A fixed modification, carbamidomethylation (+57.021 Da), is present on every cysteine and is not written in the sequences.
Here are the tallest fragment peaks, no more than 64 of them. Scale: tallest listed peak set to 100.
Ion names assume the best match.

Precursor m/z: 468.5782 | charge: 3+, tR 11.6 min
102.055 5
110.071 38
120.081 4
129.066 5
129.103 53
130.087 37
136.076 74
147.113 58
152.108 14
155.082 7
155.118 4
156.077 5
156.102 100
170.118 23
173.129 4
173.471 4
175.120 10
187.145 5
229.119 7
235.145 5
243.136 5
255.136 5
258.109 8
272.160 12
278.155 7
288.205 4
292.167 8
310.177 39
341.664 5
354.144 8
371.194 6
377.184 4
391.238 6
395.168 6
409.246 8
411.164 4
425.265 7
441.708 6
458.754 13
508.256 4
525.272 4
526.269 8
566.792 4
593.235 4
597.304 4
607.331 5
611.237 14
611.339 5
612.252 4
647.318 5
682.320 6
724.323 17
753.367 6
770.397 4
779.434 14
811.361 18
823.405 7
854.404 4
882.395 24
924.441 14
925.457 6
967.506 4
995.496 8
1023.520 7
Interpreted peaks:
y1 +K 147.113
y2 +Y 310.177
y3 +V 409.246
y7 779.434
y8(2+) +H 458.754
y10(2+) +TD 566.792
b2 +AK(+72.02) 272.160
b6 682.320
b6(2+) 341.664
b7 +A 753.367
b7(2+) 377.184
b8 +E 882.395
b8(2+) 441.708
b9 +I 995.496
y1-18 129.103
y1-17 130.087
y2-18 292.167
y3-18 391.238
b2-17 255.136
a8 854.404
internal GA 129.066
internal EI 243.136
internal GAE 258.109
internal TDH 354.144
internal GAEI 371.194
internal HGAE 395.168
internal TDHG 411.164
imm(E) 102.055
imm(H) 110.071
imm(Y) 136.076
Putative peptide: AK(+72.02)TDHGAEIVYK
Estimated confidence: probable, 85%
Modified residues: lactylation on K2
Molecular formula: C62H98N16O21
Precursor error: +2.5 ppm
Intensity explained: 58%
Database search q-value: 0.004
Protein match: Microtubule-associated protein tau (Mapt, P10637)
Species: Mus musculus
Measured neutral mass: 1402.713 Da

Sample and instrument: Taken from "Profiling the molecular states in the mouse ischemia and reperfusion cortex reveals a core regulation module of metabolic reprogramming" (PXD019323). Sample origin: Mus musculus. Digest: trypsin. Fragmentation was carried out by HCD, with Q Exactive Plus as the instrument.